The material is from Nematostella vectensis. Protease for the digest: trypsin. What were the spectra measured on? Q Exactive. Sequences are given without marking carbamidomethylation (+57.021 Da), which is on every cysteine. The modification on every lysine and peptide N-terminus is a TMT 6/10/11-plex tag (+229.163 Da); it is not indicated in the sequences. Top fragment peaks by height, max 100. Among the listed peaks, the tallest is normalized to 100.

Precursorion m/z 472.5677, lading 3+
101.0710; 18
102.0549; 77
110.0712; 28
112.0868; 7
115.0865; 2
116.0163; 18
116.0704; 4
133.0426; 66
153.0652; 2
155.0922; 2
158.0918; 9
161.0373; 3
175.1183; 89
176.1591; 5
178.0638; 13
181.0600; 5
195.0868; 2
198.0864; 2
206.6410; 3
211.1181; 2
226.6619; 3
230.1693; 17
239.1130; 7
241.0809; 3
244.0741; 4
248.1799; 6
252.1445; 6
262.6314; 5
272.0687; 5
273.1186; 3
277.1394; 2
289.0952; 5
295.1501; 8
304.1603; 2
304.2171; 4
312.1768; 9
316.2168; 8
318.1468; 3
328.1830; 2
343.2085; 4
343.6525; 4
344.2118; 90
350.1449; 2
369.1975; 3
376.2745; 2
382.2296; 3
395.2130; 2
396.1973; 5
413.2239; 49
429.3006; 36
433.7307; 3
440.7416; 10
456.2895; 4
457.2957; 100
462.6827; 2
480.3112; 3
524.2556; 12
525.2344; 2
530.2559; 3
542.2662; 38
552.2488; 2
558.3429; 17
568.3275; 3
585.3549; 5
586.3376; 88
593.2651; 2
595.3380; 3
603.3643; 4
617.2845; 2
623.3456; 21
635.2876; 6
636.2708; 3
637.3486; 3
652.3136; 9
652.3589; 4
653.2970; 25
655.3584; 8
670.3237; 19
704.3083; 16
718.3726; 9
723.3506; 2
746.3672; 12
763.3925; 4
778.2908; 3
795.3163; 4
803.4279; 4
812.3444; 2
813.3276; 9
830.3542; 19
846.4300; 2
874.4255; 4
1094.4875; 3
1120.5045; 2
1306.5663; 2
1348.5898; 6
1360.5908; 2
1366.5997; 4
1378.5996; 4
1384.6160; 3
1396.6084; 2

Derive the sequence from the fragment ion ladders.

The precursor is at m/z 472.5677, its charge is 3+, and its neutral mass is 1414.681 Da.

y series read C-terminus first; origin at water plus a proton (19.018):
y1 175.1183: +156.1005 = R
y2 312.1768: +137.0585 = H
y3 413.2239: +101.0471 = T
y4 542.2662: +129.0423 = E
y5 670.3237: +128.0575 = Q
y6 830.3542: +160.0305 = C(+57.02)
End of the y ladder to MH+: 585.33 = an unresolved gap

The b ladder begins at 1.007 (a proton) and is read from the N-terminus:
b1 344.2118: +343.2045 = N with the terminal +229.16
b2 457.2957: +113.0839 = L/I
b3 586.3376: +129.0419 = E
b4 746.3672: +160.0296 = C(+57.02)
b5 874.4255: +128.0583 = Q

Match: NLECQETHR, calculated mass 1414.683 Da. The steps do not tell L from I, so the letters chosen there are not shown by the ladders.

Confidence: 99%
Peaks accounted for: {"175.1183": "y1", "312.1768": "y2", "413.2239": "y3", "542.2662": "y4", "670.3237": "y5", "830.3542": "y6", "344.2118": "b1", "457.2957": "b2", "586.3376": "b3", "746.3672": "b4", "874.4255": "b5", "158.0918": "y1-NH3", "295.1501": "y2-NH3", "395.2130": "y3-H2O", "396.1973": "y3-NH3", "524.2556": "y4-H2O", "525.2344": "y4-NH3", "262.6314": "y4-H2O++", "652.3136": "y5-H2O", "653.2970": "y5-NH3", "812.3444": "y6-H2O", "813.3276": "y6-NH3", "568.3275": "b3-H2O", "316.2168": "a1", "429.3006": "a2", "558.3429": "a3", "718.3726": "a4", "846.4300": "a5", "211.1181": "internal TH-CO", "239.1130": "internal TH", "289.0952": "internal CQ", "101.0710": "immonium Q", "102.0549": "immonium E", "110.0712": "immonium H", "112.0868": "immonium R-NH3", "133.0426": "immonium C(cam)", "230.1693": "intact tag"}